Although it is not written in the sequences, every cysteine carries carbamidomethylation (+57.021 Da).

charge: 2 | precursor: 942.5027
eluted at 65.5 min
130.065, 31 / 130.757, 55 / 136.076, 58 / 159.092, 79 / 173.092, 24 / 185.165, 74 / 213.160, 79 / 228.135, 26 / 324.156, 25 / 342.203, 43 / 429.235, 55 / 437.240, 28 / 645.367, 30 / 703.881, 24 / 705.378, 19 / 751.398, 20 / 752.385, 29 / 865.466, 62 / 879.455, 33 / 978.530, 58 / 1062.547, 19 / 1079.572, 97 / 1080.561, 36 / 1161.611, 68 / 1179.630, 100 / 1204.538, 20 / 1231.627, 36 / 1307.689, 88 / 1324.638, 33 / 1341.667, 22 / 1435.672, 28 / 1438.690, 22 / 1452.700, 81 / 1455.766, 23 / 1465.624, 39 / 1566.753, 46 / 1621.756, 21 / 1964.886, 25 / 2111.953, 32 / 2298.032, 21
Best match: VIESPPEINTVQVTSTAV
Certainty: 90%
PTMs: none | Monoisotopic mass: 1882.9888 Da | Precursor error: +1.1 ppm | Bonds covered: 8 of 17 | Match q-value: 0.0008 | Protein: Kappa-casein (CSN3, P02668) | Measured neutral mass: 1882.991 Da | Order taken from the database: V1-I2, P5-E7, N9-T10, V13-V18
Annotated peaks: y7 705.378 | y14 1455.766 | b2 213.160 | b3 342.203 | b4 429.235 | b7 752.385 | b8 865.466 | b10 1080.561 | b11 1179.630 | b12 1307.689 | b10-H2O 1062.547 | b11-H2O 1161.611 | a2 185.165 | internal TA 173.092 | internal IN 228.135 | internal PPE 324.156 | internal PPEI 437.240

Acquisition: The sample was taken from Homo sapiens. No protease digestion was performed before the peptides were measured. Instrument = Q Exactive HF.